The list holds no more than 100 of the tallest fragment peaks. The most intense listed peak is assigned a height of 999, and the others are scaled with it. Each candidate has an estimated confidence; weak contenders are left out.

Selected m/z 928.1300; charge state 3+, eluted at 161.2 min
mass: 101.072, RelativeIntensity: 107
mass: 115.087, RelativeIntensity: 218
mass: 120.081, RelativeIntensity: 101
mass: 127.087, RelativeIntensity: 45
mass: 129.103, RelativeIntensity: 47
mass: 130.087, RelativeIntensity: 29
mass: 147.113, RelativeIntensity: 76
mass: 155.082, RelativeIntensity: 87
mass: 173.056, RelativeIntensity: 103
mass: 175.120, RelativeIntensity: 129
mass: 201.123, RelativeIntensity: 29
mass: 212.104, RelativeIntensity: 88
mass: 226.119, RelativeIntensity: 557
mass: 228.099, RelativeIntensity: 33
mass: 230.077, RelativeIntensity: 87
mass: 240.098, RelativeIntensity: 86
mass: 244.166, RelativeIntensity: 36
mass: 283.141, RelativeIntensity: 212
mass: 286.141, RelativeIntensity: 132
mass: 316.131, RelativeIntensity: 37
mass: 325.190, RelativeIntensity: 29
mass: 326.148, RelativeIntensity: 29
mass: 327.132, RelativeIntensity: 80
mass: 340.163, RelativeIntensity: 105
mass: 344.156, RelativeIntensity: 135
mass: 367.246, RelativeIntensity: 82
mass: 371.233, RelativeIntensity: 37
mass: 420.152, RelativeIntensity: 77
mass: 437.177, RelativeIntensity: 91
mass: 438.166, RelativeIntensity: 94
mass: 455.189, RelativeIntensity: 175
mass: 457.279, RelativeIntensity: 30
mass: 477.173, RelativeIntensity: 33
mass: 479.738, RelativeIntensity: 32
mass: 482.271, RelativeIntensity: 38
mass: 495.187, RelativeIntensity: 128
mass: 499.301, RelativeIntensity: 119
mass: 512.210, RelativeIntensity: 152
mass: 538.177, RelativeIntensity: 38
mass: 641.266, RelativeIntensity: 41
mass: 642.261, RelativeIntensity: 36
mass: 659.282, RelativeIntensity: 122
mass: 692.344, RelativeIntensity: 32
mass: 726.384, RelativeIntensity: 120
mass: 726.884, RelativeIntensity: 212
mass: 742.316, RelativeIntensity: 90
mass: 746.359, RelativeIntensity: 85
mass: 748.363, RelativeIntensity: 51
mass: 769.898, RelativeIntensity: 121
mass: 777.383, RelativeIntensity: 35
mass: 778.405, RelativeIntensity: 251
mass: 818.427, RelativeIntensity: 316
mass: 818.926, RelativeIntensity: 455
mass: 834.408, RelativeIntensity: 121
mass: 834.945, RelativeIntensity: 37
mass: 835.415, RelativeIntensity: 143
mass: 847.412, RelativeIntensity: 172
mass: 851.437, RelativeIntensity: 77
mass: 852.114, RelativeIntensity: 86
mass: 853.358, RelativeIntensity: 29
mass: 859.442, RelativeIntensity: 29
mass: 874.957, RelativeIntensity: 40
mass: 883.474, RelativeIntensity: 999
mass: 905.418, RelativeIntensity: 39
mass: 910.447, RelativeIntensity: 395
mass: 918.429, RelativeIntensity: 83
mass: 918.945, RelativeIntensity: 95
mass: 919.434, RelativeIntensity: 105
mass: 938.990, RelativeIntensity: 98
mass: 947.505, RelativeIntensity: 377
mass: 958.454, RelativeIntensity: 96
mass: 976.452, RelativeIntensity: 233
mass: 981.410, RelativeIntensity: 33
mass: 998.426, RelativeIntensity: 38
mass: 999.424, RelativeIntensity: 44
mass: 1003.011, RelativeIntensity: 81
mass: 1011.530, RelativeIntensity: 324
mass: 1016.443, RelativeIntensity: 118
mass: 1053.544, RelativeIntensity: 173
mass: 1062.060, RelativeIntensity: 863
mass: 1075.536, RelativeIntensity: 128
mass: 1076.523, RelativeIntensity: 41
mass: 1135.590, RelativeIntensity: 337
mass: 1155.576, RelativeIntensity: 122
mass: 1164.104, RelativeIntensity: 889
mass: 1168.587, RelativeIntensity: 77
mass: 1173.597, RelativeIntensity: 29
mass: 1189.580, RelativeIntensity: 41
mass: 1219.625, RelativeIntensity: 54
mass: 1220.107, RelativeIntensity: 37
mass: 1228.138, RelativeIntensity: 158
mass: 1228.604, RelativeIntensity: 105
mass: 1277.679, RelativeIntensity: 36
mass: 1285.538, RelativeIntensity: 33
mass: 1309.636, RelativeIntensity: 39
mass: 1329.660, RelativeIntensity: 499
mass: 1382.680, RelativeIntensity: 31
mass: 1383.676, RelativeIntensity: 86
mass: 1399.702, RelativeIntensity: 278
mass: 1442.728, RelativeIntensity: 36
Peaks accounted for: 175.120 y1 +R, 499.301 y4 +PNI, 746.359 y6 +SC[+57.0215], 847.412 y7 +T, 976.452 y8 +E, 1075.536 y9 +V, 1399.702 y12 +PNL, 778.405 y13^2 +R, 834.945 y14^2 +L, 883.474 y15^2 +P, 947.505 y16^2 +Q, 1011.530 y17^2 +Q, 1062.060 y18^2 +T, 1135.590 y19^2 +F, 1164.104 y20^2 +G, 1228.138 y21^2 +Q, 851.437 y22^3 +P, 173.056 b2 +DG, 230.077 b3 +G, 327.132 b4 +P, 455.189 b5 +Q, 512.210 b6 +G, 659.282 b7 +F, 1016.443 b10 +TQQ, 1382.680 b13 +PLR, 482.271 y4-NH3, 958.454 y8-H2O, 769.898 y13-NH3^2, 874.957 y15-NH3^2, 938.990 y16-NH3^2, 1003.011 y17-NH3^2, 1053.544 y18-NH3^2, 1155.576 y20-NH3^2, 1219.625 y21-NH3^2, 437.177 b5-H2O, 438.166 b5-NH3, 495.187 b6-NH3, 641.266 b7-H2O, 642.261 b7-NH3, 742.316 b8-H2O, 998.426 b10-H2O, 999.424 b10-NH3, 127.087 internal-GP-CO, 155.082 internal-GP, 212.104 internal-PN, 226.119 internal-PQ, 283.141 internal-GPQ, 325.190 internal-PNL, 340.163 internal-GGPQ, 367.246 internal-PLR, 101.072 imm(Q), 120.081 imm(F), 1383.676 b13+i
Sequence: DGGPQGFTQQPLRPNLVETSC[+57.0215]PNIR via the M+1 peak
Reliability: probable
Mods: carbamidomethylation on C21 | Formula: C118H189N37O39S | Explained intensity: 67% | From protein: Dipeptidyl peptidase 8 (DPP8, Q6V1X1) | Protein positions: 191-215 | Taxon: Homo sapiens | Measured neutral mass: 2781.368 Da (M+1 peak) | Order not shown by the fragments: D1-G2, P14-L16, S20-C21, P22-I24

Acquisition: In terms of species, the sample is from Homo sapiens. Proteins were proteolysed with trypsin. Fragmented by HCD.